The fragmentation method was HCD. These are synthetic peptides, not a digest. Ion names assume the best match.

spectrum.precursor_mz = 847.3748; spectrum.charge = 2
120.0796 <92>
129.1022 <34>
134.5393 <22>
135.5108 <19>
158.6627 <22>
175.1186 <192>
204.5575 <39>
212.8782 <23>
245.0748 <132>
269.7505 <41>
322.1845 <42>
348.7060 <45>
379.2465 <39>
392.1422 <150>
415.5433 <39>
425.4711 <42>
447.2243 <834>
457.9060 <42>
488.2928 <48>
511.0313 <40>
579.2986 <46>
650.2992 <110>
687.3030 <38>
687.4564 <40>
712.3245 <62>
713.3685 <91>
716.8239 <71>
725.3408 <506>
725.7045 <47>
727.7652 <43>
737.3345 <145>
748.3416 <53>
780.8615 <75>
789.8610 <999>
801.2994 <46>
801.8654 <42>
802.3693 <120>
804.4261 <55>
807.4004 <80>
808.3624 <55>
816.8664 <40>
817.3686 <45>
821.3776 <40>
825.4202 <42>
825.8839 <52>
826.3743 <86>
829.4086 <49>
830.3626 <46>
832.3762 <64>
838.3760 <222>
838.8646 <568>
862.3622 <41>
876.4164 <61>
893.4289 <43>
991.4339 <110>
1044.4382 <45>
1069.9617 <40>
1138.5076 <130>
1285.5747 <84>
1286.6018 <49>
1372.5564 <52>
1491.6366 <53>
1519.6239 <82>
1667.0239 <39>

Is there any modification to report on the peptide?
Yes, this peptide has carbamidomethylation on C10.

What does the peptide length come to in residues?
Peptide length = 13 residues.

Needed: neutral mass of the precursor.
The expression (m/z − 1.00728) × 2 evaluates to 1692.735 Da.

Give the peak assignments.
175.1186,y1
322.1845,y2
650.2992,y5
737.3345,y6
893.4289,y7
447.2243,y7^2+
725.3408,y11^2+
789.8610,y12^2+
245.0748,b2
392.1422,b3
801.2994,b6
1044.4382,b8
1372.5564,b11
1519.6239,b12
876.4164,y7-NH3
991.4339,y8-NH3
1138.5076,y9-NH3
1285.5747,y10-NH3
716.8239,y11-NH3^2+
780.8615,y12-H2O^2+
1491.6366,a12
838.3760,precursor-H2O^2+
838.8646,precursor-NH3^2+
120.0796,imm F

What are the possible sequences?
* DEFFFDRSPC(+57.02)AFR 0.99

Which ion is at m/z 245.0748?
The peak at m/z 245.0748 belongs to b2, i.e. the first 2 residues (DE), charge 1+.

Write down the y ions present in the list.
y1, y2, y5, y6, y7, y11 and y12.

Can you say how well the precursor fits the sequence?
Error in ppm: -0.3 (calculated m/z 847.3750).